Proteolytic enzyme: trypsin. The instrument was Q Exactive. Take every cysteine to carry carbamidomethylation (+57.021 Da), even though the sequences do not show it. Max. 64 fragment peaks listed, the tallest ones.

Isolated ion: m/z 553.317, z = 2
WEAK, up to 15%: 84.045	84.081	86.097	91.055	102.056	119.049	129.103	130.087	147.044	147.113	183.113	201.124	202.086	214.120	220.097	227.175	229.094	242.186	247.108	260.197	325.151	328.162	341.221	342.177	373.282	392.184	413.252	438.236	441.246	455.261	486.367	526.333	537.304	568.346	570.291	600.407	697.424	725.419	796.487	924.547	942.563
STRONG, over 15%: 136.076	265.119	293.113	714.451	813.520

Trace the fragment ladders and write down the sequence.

The neutral mass of the precursor (m/z 553.317, 2+) is 1104.619 Da.

Reading the y ions from the C-terminus, with water plus a proton (19.018) as the start:
y1 147.113: +128.095 = K
y2 260.197: +113.084 = L/I
y3 373.282: +113.085 = L/I
y4 486.367: +113.085 = L/I
y5 600.407: +114.040 = N
y6 714.451: +114.044 = N
y7 813.520: +99.069 = V
y8 942.563: +129.043 = E
How far from the last y ion to MH+? 163.06 = Y

b series (read from the N-terminus; start 1.007, a proton):
b2 293.113: +292.106 = a mass that would fit E + Y
b3 392.184: +99.071 = V

Result: YEVNNLLLK, 1104.618 Da (calculated). Note that the steps do not separate L from I.

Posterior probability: 99%
Ion assignments:
| m/z | ion |
|---|---|
| 147.11 | y1+ +K |
| 260.20 | y2+ +L |
| 373.28 | y3+ +L |
| 486.37 | y4+ +L |
| 600.41 | y5+ +N |
| 714.45 | y6+ +N |
| 813.52 | y7+ +V |
| 942.56 | y8+ +E |
| 293.11 | b2+ +YE |
| 392.18 | b3+ +V |
| 129.10 | y1-H2O+ |
| 130.09 | y1-NH3+ |
| 242.19 | y2-H2O+ |
| 697.42 | y6-NH3+ |
| 796.49 | y7-NH3+ |
| 924.55 | y8-H2O+ |
| 265.12 | a2+ |
| 214.12 | internal-VN |
| 227.18 | internal-LL |
| 229.09 | internal-NN |
| 328.16 | internal-VNN |
| 341.22 | internal-NLL |
| 342.18 | internal-NNL |
| 441.25 | internal-VNNL |
| 455.26 | internal-NNLL |
| 84.05 | Imm-E-H2O |
| 84.08 | Imm-K-NH3 |
| 86.10 | Imm-L/I |
| 102.06 | Imm-E |
| 136.08 | Imm-Y |